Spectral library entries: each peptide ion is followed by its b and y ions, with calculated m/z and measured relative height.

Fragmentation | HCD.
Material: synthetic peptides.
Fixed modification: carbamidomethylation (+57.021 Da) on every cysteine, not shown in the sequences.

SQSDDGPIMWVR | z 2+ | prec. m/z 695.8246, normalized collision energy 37
175.119	50 y1
216.098	55 b2
274.187	19 y2
303.130	7 b3
460.267	26 y3
591.307	30 y4
704.391	6 y5
801.444	28 y6
858.465	100 y7
973.492	27 y8
1088.519	14 y9
1175.551	44 y10

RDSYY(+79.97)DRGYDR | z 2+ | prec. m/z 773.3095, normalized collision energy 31
175.119	100 y1
272.135	80 b2
290.146	2 y2
359.167	2 b3
510.231	13 y4
522.231	2 b4
628.740	7 b9++
637.746	14 y9++
666.332	15 y5
686.254	43 b10++
695.259	21 y10++
880.287	34 b6
1036.388	2 b7
1256.473	10 b9
1274.484	37 y9
1371.500	47 b10
1389.511	2 y10

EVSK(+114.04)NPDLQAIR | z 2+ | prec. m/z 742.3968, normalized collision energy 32
175.119	7 y1
229.118	4 b2
288.203	3 y2
359.240	6 y3
406.735	2 y7++
487.299	6 y4
558.288	2 b4
584.825	1 y9++
600.383	23 y5
628.341	6 y10++
672.331	1 b5
677.875	1 y11++
715.410	6 y6
812.462	100 y7
926.505	54 y8
1168.643	5 y9
1255.675	11 y10

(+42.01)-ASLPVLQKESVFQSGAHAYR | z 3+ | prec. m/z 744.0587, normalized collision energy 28
175.119	4 y1
201.087	14 b2
273.643	3 y4++
314.171	13 b3
337.672	3 y6++
338.182	4 y2
381.188	3 y7++
409.219	5 y3
411.224	5 b4
445.217	2 y8++
510.292	3 b5
518.752	8 y9++
546.278	8 y4
568.286	2 y10++
617.315	3 y5
623.376	3 b6
674.337	10 y6
676.323	3 y12++
740.371	8 y13++
761.369	16 y7
804.400	8 y14++
860.942	14 y15++
889.427	9 y8
910.476	6 y16++
911.478	3 b17++
959.003	100 y17++
1008.572	1 b9
1015.545	2 y18++
1036.496	12 y9
1059.061	2 y19++
1095.604	2 b10
1135.564	2 y10
1194.673	2 b11
1222.596	3 y11
1351.639	3 y12
1479.734	2 y13

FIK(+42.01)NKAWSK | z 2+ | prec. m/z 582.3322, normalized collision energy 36
147.113	67 y1
234.145	60 y2
261.160	27 b2
310.182	17 y5++
420.224	32 y3
431.265	21 b3
452.256	25 y7++
491.261	41 y4
508.798	22 y8++
619.356	23 y5
733.399	49 y6
744.440	10 b6
903.505	100 y7